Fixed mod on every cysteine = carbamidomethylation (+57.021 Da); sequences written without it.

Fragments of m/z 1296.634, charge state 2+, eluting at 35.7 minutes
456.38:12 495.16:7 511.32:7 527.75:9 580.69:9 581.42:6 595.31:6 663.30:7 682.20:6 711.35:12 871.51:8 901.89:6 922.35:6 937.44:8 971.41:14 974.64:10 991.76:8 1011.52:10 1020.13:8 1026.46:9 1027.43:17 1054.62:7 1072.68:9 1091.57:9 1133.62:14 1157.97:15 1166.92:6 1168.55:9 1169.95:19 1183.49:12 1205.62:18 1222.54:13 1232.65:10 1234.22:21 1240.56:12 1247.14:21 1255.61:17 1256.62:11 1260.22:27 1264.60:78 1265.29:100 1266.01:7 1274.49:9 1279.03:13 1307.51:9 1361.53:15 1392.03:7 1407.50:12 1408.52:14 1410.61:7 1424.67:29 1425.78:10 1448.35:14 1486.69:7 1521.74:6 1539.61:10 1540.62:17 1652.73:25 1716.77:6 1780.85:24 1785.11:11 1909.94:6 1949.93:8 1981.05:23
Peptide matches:
1. LNVVEQEKIDQLMIEM[Oxidation]DGTENK, probability 75%
2. LNVVEQEKIDQLM[Oxidation]IEMDGTENK, probability 25%
Same sequence; the site is what is uncertain.
Precursor neutral mass: 2591.253 Da
Peak identities (top candidate):
456.38 12 unknown
495.16 7 unknown
511.32 7 unknown
527.75 9 unknown
580.69 9 unknown
581.42 6 unknown
595.31 6 unknown
663.30 7 y6
682.20 6 unknown
711.35 12 unknown
871.51 8 unknown
901.89 6 unknown
922.35 6 unknown
937.44 8 unknown
971.41 14 unknown
974.64 10 unknown
991.76 8 unknown
1011.52 10 unknown
1020.13 8 unknown
1026.46 9 unknown
1027.43 17 unknown
1054.62 7 unknown
1072.68 9 unknown
1091.57 9 unknown
1133.62 14 y19²⁺
1157.97 15 unknown
1166.92 6 unknown
1168.55 9 b10
1169.95 19 unknown
1183.49 12 y10
1205.62 18 unknown
1222.54 13 unknown
1232.65 10 unknown
1234.22 21 unknown
1240.56 12 y21²⁺
1247.14 21 unknown
1255.61 17 unknown
1256.62 11 unknown
1260.22 27 unknown
1264.60 78 unknown
1265.29 100 unknown
1266.01 7 unknown
1274.49 9 unknown
1279.03 13 unknown
1307.51 9 unknown
1361.53 15 unknown
1392.03 7 unknown
1407.50 12 unknown
1408.52 14 unknown
1410.61 7 unknown
1424.67 29 y12
1425.78 10 y12 13C
1448.35 14 unknown
1486.69 7 unknown
1521.74 6 y13-H2O
1539.61 10 y13
1540.62 17 unknown
1652.73 25 y14
1716.77 6 unknown
1780.85 24 y15
1785.11 11 unknown
1909.94 6 y16
1949.93 8 unknown
1981.05 23 unknown

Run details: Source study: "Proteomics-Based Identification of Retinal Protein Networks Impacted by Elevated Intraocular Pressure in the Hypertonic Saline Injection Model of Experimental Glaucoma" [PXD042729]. Derived from Rattus norvegicus. Recorded for this sample: strain: Brown Norway; material: retina. The digest was prepared with trypsin. Measurements were performed with LTQ Orbitrap Velos as the instrument. Low-resolution MS/MS; allow 0.5 m/z on fragment masses.